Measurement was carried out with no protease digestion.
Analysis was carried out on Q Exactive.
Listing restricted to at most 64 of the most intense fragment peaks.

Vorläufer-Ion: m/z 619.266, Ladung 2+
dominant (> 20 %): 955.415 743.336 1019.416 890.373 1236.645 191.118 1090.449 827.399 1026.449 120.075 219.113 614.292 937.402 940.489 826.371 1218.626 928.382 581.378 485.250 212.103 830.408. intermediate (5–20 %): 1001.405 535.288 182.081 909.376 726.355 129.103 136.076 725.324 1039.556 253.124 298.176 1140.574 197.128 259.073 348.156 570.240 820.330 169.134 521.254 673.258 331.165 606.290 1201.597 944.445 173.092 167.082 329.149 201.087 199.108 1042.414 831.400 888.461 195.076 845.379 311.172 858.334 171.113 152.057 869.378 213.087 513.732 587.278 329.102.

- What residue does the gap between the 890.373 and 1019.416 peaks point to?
  They sit 129.043 apart, and that matches glutamate (E) (residue mass 129.043).

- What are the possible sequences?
  FAEM(+15.99)EERFY - almost certain, 99%

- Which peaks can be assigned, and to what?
  y1: 182.081
y2: 329.149
y3: 485.250
y4: 614.292
y5: 743.336
y6: 890.373
y7: 1019.416
y8: 1090.449
b2: 219.113
b3: 348.156
b7: 909.376
y5-H2O: 725.324
y6-CH4SO: 826.371
y7-CH4SO: 955.415
y7-H2O: 1001.405
y8-CH4SO: 1026.449
b7-CH4SO: 845.379
a2: 191.118
imm. Y: 136.076